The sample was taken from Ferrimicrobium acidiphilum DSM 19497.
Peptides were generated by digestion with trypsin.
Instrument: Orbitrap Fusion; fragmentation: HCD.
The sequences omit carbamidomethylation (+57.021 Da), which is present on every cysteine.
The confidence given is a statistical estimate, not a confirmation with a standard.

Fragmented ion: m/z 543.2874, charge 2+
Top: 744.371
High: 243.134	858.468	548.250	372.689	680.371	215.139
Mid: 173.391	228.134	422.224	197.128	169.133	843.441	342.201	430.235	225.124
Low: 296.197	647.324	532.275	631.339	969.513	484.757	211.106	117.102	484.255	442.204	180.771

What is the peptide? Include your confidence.
ELVPVPM[Oxidation]Q[Deamidated]R
Match confidence: 95%

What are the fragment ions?
y6 at 744.371; b2 at 243.134; y4 at 548.250; y6++ at 372.689; y6-CH4SO at 680.371; a2 at 215.139; y7++ at 422.224; int VP at 197.128; int VP-CO at 169.133; y7 at 843.441; b3 at 342.201; b2-H2O at 225.124; int VPV at 296.197; y5 at 647.324; y4-CH4SO at 484.255

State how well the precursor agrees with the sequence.
Calculation gives m/z 543.2866, hence an error of +1.4 ppm.